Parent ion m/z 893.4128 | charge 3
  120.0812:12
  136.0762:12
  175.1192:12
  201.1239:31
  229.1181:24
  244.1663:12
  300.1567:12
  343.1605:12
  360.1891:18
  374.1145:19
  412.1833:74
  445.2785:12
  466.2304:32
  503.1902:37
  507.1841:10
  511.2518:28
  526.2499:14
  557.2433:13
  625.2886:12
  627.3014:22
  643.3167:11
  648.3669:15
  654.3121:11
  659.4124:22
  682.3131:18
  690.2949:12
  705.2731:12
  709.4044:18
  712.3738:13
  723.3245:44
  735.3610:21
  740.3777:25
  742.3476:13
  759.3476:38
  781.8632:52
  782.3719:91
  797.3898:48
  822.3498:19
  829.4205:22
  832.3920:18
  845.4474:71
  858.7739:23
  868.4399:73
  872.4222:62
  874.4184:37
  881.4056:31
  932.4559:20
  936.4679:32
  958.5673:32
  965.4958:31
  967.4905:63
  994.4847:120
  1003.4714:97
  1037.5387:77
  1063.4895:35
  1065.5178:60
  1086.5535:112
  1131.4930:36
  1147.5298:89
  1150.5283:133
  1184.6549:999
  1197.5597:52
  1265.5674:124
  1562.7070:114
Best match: unknown

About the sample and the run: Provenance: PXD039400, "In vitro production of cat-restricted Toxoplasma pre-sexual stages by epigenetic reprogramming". Species listed for the study: Homo sapiens and Toxoplasma gondii RH. Cleaved with trypsin. MS used: Q Exactive HF.